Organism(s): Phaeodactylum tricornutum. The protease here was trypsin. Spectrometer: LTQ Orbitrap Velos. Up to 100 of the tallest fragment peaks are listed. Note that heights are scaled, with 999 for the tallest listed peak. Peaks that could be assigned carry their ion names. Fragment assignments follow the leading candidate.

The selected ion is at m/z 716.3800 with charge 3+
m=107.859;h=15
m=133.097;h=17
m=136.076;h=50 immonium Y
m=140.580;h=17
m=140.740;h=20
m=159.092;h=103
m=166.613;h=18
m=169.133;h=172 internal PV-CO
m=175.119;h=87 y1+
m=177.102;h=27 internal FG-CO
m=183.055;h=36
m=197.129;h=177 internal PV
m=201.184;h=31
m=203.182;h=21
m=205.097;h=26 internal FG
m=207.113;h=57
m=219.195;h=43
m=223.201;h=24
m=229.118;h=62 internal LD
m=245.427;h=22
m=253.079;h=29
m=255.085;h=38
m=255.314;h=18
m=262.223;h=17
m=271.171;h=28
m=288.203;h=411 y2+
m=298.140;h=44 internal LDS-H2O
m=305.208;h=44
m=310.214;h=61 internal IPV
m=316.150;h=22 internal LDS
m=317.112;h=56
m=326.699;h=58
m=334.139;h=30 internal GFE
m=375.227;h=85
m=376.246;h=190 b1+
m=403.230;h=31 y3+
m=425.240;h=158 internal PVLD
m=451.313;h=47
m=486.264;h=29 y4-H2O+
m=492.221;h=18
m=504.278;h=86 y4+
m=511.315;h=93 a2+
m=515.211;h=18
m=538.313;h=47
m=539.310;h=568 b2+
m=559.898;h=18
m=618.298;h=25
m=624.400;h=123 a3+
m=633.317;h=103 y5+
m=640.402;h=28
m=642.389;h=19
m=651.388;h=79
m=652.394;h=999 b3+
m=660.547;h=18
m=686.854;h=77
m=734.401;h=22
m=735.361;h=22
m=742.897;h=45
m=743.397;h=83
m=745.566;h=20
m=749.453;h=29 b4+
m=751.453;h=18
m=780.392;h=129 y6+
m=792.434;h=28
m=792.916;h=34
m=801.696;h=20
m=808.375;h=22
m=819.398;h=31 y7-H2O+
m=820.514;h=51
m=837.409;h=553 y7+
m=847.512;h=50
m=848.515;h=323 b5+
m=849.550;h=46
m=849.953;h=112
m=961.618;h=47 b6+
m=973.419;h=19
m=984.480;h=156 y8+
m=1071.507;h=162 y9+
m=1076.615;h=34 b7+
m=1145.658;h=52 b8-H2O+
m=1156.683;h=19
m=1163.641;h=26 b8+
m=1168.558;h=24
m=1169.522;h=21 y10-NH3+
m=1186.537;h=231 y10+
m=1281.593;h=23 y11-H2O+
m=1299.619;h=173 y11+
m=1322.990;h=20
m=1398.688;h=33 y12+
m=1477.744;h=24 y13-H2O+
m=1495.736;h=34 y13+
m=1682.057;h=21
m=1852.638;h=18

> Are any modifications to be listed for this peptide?
Affirmative: an iTRAQ 8-plex tag on the N-terminus.

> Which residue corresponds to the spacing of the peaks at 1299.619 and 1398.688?
Spacing 99.069 -> valine (V), residue mass 99.068.

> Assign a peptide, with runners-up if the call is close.
[iTRAQ8plex]-AYIPVLDSFGFETDLR (confidence 0.99)

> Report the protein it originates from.
116 kDa U5 small nuclear ribonucleoprotein component (PHATRDRAFT_45319, B7FX99), residues 917 to 932.

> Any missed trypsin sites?
There are none.

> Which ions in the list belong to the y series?
y1, y2, y3, y4, y5, y6, y7, y8, y9, y10, y11, y12 and y13.